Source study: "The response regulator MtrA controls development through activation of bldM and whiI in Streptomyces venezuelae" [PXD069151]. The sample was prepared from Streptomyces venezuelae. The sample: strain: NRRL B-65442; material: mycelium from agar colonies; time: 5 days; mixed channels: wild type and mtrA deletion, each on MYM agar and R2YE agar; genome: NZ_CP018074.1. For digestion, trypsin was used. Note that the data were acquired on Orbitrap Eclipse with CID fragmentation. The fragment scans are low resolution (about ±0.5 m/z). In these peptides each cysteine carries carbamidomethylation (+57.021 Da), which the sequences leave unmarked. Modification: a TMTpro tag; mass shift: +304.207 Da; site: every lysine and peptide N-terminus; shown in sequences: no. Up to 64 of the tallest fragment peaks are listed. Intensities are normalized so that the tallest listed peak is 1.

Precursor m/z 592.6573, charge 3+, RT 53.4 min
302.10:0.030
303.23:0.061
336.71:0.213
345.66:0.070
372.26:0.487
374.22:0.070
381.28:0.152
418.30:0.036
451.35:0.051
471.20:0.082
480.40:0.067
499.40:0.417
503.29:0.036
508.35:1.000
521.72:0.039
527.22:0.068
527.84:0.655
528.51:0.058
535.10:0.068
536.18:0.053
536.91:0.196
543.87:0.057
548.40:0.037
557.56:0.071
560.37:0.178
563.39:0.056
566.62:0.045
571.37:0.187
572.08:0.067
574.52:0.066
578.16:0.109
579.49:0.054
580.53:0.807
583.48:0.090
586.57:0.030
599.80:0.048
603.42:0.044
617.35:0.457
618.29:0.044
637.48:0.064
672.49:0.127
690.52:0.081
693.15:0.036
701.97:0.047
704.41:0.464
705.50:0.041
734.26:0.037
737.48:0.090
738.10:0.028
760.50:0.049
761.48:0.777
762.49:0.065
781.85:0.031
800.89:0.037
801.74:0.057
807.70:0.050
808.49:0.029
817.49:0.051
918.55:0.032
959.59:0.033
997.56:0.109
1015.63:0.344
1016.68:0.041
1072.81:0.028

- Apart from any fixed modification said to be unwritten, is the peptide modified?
  None to report.

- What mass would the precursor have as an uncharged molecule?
  In daltons, 1774.950, from (m/z − 1.00728) × 3.

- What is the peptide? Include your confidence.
  1. LGQSAPTLSGGEAQR (99%)

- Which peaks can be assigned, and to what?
  508.35 y(10)²⁺ | 580.53 b(9)²⁺ | 761.48 b(5) | 527.84 b(8)-H2O²⁺ | 704.41 y(7) | 617.35 y(6) | 499.40 y(10)-H2O²⁺ | 1015.63 y(10) | 536.91 b(8)²⁺ | 571.37 b(9)-H2O²⁺ | 560.37 y(5) | 381.28 b(5)²⁺ | 672.49 b(4)-H2O | 997.56 y(10)-H2O | 737.48 b(13)²⁺ | 471.20 b(7)-H2O²⁺ | 690.52 b(4) | 374.22 y(3) | 480.40 b(7)²⁺ | 762.49 b(5) iso1 | 637.48 b(11)²⁺ | 303.23 y(2) | 543.87 y(11)²⁺ | 817.49 y(8) | 701.97 b(12)²⁺ | 618.29 y(6) iso1 | 603.42 b(3) | 1016.68 y(10) iso1 | 705.50 y(7) iso1 | 503.29 y(4) | 418.30 b(1) | 959.59 b(7) | 918.55 y(9) | 1072.81 b(8)

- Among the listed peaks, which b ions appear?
  b1, b3, b4, b5, b7, b8, b9, b11, b12 and b13.

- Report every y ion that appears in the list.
  y2, y3, y4, y5, y6, y7, y8, y9, y10 and y11.

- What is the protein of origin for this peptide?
  UvrABC system protein A (uvrA, A0A5P2C2U0), residues 827 to 841.